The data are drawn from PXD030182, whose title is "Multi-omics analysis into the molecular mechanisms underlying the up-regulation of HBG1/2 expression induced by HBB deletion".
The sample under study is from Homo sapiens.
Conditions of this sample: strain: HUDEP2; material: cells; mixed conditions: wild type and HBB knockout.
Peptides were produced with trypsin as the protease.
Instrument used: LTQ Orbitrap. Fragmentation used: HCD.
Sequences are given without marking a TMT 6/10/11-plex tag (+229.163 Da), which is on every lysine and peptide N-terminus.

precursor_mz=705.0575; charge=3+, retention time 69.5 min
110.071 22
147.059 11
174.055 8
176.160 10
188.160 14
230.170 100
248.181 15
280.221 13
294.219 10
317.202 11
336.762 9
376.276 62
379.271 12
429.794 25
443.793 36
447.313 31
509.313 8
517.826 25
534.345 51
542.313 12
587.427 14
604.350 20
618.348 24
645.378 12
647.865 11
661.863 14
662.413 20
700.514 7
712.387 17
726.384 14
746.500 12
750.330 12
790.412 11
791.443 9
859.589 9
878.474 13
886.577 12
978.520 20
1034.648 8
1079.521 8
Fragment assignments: 376.276 -> y1; 447.313 -> y2; 534.345 -> y3; 791.443 -> y5; 878.474 -> y6; 587.427 -> b1; 294.219 -> b1^2; 700.514 -> b2; 379.271 -> b3^2; 886.577 -> b4; 443.793 -> b4^2; 509.313 -> b5^2; 618.348 -> b6^2; 661.863 -> b7^2; 726.384 -> b8^2; 790.412 -> b9^2; 645.378 -> y4-NH3; 1079.521 -> y7-NH3; 230.170 -> cleaved tag
Proposed sequence: KLGEMW(diox)SEQSAK (probable)
PTMs: dioxidation on W6
Molecular formula: C84[13C]12H156N19[15N]3O28S
Error: +0.6 ppm
Intensity explained: 60%
Cleavages seen: 11 of 11
From protein: High mobility group protein B2 (HMGB2, P26583)
Residues: 128-139
Residues the ladder does not order: none